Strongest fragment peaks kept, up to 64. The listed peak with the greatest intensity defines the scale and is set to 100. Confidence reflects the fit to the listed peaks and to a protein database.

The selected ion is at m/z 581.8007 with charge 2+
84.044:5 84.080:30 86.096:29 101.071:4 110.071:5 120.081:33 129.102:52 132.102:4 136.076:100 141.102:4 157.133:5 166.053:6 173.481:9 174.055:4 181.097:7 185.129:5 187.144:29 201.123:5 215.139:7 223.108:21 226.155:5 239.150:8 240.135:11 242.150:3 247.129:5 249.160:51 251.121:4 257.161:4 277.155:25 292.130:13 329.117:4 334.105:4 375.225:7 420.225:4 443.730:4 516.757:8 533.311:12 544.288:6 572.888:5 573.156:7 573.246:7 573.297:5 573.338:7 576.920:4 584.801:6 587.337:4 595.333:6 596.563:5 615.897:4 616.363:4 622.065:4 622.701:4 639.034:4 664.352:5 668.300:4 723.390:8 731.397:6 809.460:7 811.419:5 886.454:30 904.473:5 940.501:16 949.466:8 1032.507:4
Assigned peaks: 223.108 y2 +FG, 595.333 y5 +KIM, 723.390 y6 +Q, 886.454 y7 +Y, 443.730 y7 2+, 277.155 b2 +YL, 809.460 b6, 940.501 b7 +M, 544.288 b8 2+ +F, 249.160 a2, 573.297 parent-NH3 2+, 257.161 internal-QK, 292.130 internal-YQ, 420.225 internal-YQK, 533.311 internal-LYQK, 84.044 Imm-Q-NH3, 84.080 Imm-K-NH3, 86.096 Imm-L/I, 101.071 Imm-Q, 120.081 Imm-F, 136.076 Imm-Y
Candidates, best first:
* YLYQKIMFG [0.99]
Modified residues: none
Theoretical neutral mass: 1161.5893 Da
Share of listed intensity explained: 58%
Bonds covered: 6 of 8
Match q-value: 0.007
Source protein: Pescadillo homolog (PES1, O00541)
Position in protein: 546-554
Organism: Homo sapiens
Neutral mass: 1161.587 Da
Residues whose order the peaks leave open: Y1-L2, K5-I6

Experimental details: Organism(s): Homo sapiens. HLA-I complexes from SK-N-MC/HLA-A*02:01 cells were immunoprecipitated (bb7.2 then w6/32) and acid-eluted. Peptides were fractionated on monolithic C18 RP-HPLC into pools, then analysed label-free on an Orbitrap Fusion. No protease was added before measurement. Instrument: Orbitrap Fusion, HCD.